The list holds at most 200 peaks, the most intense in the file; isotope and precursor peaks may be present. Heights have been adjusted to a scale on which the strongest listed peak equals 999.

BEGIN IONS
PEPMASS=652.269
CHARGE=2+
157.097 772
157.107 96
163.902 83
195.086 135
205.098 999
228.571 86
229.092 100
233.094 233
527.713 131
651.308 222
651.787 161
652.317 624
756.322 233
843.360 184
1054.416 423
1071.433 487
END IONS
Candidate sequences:
* TMNNSAENHTAN	85%
Molecular formula: C49H78N18O22S
Calculated mass: 1302.5259 Da
Intensity explained: 56%
Bonds covered: 3 of 11
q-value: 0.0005
Protein match: Immunoglobulin-binding protein 1 (IGBP1, P78318)
Measured neutral mass: 1302.523 Da
Order taken from the database: T1-M2, A6-N12
Fragment ions: y7 = 756.322 | y8 = 843.360 | y10 = 1071.433 | b2 = 233.094 | y10-NH3 = 1054.416 | y10-NH3(2+) = 527.713 | a2 = 205.098 | int. NN = 229.092

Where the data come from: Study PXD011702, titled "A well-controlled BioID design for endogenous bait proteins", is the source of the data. The origin of the sample is Homo sapiens. Conditions of this sample: strain: HCT116; material: cells; treatment: doxorubicin and biotin; dose: doxorubicin 1 µM; biotin 50 µM; time: 24 h; medium: McCoy's 5A with dialyzed FBS; extract: streptavidin enrichment of biotinylated proteins. Proteolysis was carried out with trypsin. Measurements were performed with Q Exactive as the instrument. Charge deconvolution was applied to those fragments whose charge was readable.